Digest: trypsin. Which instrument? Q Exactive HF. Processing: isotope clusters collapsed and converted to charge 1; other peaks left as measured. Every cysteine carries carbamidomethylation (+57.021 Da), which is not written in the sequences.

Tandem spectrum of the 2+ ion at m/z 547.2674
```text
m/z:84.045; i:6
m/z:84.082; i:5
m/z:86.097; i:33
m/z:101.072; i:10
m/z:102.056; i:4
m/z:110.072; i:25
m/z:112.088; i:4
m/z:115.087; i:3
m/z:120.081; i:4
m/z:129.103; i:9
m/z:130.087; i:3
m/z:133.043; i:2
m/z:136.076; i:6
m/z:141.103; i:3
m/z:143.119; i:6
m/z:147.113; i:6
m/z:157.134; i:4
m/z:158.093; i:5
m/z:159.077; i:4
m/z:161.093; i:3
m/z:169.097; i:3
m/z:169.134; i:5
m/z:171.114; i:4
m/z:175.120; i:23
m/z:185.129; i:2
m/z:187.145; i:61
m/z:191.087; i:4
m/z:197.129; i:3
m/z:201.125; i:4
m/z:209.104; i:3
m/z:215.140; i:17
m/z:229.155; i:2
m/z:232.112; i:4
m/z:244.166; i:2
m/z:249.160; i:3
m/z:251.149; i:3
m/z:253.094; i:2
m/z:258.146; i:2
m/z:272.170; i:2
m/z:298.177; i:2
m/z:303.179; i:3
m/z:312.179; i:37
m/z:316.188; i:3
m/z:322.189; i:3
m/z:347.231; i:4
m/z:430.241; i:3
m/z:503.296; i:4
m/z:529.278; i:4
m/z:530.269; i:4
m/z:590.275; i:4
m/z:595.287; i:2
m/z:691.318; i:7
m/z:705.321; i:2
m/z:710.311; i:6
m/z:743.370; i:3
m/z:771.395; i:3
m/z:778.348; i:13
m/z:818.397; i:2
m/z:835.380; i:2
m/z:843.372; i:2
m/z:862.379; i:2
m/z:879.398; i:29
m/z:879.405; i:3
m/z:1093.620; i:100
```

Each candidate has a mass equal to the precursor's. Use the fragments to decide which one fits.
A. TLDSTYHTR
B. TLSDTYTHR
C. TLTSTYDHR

C
Ion matches (b and y): 3 for A, 4 for B and 8 for C.

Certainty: 99%
Interpreted peaks:
y1: 175.120
y2: 312.179
y4: 590.275
y5: 691.318
y6: 778.348
y7: 879.398
b2: 215.140
b3: 316.188
y1-NH3: 158.093
y7-NH3: 862.379
b2-H2O: 197.129
b3-H2O: 298.177
a2: 187.145
DH internal: 253.094
imm. L/I: 86.097
imm. H: 110.072
imm. R-NH3: 112.088
imm. Y: 136.076